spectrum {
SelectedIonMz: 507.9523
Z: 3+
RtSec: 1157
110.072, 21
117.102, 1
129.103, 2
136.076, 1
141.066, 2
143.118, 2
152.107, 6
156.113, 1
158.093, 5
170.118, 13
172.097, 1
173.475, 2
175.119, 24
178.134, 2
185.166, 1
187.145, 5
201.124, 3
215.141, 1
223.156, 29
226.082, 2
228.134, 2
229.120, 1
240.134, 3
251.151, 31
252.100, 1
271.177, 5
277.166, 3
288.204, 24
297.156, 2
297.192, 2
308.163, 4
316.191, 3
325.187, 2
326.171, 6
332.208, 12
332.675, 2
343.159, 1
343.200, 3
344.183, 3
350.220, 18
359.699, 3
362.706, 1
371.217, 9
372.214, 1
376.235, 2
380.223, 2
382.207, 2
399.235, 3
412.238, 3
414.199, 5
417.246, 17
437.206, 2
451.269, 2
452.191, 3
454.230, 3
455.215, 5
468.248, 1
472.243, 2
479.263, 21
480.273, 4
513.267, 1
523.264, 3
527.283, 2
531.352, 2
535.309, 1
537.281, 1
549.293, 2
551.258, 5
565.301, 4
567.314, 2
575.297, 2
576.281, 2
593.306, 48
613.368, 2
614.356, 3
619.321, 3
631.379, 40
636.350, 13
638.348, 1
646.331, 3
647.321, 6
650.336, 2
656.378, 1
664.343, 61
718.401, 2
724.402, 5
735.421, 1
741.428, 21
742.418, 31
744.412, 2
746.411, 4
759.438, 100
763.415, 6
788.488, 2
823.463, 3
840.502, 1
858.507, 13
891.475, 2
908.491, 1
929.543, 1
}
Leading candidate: HIVENAVQK[+86.0368]ELR (0.90)
Modifications: hydroxyisobutyrylation on K9
Theoretical neutral mass: 1520.8311 Da
Organism: Mus musculus
Neutral mass: 1520.835 Da
Residues whose order the peaks leave open: H1-I2
Assignments: y1 175.119, y2 288.204, y3 417.246, y4 631.379, y4^2 316.191, y5 759.438, y5^2 380.223, y6 858.507, y7 929.543, y10^2 636.350, b2 251.151, b3 350.220, b4 479.263, b4^2 240.134, b5 593.306, b5^2 297.156, b6 664.343, b6^2 332.675, b7 763.415, b7^2 382.207, b8 891.475, y1-NH3 158.093, y2-NH3 271.177, y3-H2O 399.235, y4-H2O 613.368, y4-NH3 614.356, y5-H2O 741.428, y5-NH3 742.418, y5-H2O^2 371.217, y6-H2O 840.502, b3-H2O 332.208, b5-H2O 575.297, b5-NH3 576.281, b6-H2O 646.331, b6-NH3 647.321, a2 223.156, a4 451.269, a7 735.421, int(VE-CO) 201.124, int(VQ) 228.134, int(VE) 229.120, int(K[+86.0368]E-H2O) 326.171, int(VEN) 343.159, int(QK[+86.0368]) 343.200, int(K[+86.0368]E) 344.183, int(VENA) 414.199, int(QK[+86.0368]E-H2O) 454.230, int(QK[+86.0368]E) 472.243, immonium H 110.072

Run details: Species of origin: Mus musculus. The proteins underwent trypsin digestion. Instrument: Q Exactive Plus (fragmentation by HCD).